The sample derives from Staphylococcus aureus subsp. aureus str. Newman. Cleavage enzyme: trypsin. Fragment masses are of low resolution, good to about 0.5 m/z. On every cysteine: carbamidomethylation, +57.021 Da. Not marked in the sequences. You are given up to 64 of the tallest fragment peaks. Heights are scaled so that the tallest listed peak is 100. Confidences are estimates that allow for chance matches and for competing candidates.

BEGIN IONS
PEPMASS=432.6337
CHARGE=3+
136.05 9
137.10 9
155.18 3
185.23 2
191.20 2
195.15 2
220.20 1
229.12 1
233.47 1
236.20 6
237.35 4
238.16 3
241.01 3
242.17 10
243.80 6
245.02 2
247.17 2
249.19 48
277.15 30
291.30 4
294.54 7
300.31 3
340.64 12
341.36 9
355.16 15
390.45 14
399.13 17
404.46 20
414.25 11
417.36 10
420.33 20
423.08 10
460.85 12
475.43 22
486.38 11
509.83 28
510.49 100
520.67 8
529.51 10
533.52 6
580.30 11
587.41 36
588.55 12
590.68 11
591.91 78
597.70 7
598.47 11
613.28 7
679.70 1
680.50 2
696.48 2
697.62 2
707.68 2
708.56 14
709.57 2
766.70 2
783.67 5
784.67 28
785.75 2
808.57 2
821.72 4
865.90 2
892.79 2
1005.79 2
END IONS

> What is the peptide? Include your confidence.
- LYVK[Label:13C(6)15N(2)]PVLALK[Label:13C(6)15N(2)]K[Label:13C(6)15N(2)]: 99%

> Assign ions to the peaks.
136.05 is imm(Y); 155.18 is y1; 249.19 is a2; 277.15 is b2; 291.30 is y2; 340.64 is y9+++; 355.16 is b6++; 404.46 is y3; 460.85 is y8++; 475.43 is y4; 510.49 is y9++; 591.91 is y10++; 708.56 is b6; 709.57 is b6 isotope; 784.67 is y7; 785.75 is y7 isotope; 821.72 is b7; 1005.79 is b9

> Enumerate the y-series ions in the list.
y1, y2, y3, y4, y7, y8, y9 and y10.

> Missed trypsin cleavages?
Missed sites: 0.

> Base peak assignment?
The ion observed at m/z 510.49 is y9++. It represents the last 9 residues (VKPVLALKK), charge 2+.